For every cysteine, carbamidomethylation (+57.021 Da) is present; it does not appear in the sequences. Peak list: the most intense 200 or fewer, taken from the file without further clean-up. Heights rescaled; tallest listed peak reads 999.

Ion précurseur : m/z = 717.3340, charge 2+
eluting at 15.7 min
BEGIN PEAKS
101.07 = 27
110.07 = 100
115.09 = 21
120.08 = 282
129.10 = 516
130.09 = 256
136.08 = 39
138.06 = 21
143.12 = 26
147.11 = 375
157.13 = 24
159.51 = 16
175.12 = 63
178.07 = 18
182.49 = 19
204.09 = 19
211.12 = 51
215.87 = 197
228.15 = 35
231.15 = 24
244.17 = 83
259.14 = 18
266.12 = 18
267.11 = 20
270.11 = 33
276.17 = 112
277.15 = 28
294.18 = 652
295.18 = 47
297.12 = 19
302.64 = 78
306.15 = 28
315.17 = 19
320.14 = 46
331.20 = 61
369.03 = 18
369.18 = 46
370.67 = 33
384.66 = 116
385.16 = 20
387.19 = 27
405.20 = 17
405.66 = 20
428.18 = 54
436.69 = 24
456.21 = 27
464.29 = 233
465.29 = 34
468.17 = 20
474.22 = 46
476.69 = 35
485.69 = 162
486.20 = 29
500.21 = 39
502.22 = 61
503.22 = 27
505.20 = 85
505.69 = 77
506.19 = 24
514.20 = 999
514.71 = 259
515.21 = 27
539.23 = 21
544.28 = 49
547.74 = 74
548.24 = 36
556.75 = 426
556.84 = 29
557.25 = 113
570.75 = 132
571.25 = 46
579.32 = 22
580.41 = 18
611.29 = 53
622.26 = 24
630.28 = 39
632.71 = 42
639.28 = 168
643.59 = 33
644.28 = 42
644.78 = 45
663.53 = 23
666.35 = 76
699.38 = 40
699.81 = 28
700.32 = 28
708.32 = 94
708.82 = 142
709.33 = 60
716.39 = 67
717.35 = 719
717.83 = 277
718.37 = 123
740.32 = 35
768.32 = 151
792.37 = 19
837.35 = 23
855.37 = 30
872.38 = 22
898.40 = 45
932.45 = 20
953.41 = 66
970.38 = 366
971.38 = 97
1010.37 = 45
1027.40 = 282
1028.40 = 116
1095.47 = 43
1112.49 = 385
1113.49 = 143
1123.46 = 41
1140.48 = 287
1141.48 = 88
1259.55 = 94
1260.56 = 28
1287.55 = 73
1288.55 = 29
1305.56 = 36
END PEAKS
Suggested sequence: ARCNHESDGIFK [secure]
Intensity explained: 67%; Bond coverage: 9 of 11; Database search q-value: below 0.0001; Source protein: Dihydrolipoyl dehydrogenase (EmuJ_000870200, A0A068Y997); Residues the ladder does not order: A1-R2, C3-N4
Peaks accounted for: b9^2 (514.20), y2 (294.18), y1-H2O (129.10), a10 (1112.49), y1 (147.11), b8 (970.38), b10 (1140.48), immonium F (120.08), b9 (1027.40), b9^2 iso1 (514.71), y1-NH3 (130.09), y4 (464.29), b5 (639.28), b8^2 (485.69), b6 (768.32), a10 iso1 (1113.49), precursor-NH3^2 (708.82), b10^2 (570.75), b6^2 (384.66), b9 iso1 (1028.40), y2-H2O (276.17), immonium H (110.07), b8 iso1 (971.38), precursor-H2O^2 (708.32), b10 iso1 (1141.48), b9-H2O^2 (505.20), b9-NH3^2 (505.69), y6 (666.35), b11 (1287.55), b4 (502.22), precursor-NH3^2 iso1 (709.33), b7^2 (428.18), a5 (611.29), b2-NH3 (211.12), y2 iso1 (295.18), b10^2 iso1 (571.25), a4 (474.22), b9-NH3 (1010.37), b11^2 (644.28), b10-NH3 (1123.46), b8-H2O^2 (476.69), b2 (228.15), a6 (740.32), y4 iso1 (465.29), b11 iso1 (1288.55), b8^2 iso1 (486.20), y2-NH3 (277.15), b9^2 iso2 (515.21), b4 iso1 (503.22), b9-NH3^2 iso1 (506.19), y5 (579.32), y8 (932.45), b6^2 iso1 (385.16), internal HE (267.11)

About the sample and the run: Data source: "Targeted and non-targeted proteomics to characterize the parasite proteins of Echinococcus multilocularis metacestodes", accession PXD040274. Species sampled: Echinococcus multilocularis. Conditions of this sample: material: metacestode vesicle tissue; method: nanoLC C18, Q Exactive, data-dependent label-free. The proteins were cleaved with trypsin. How were the ions fragmented? By HCD.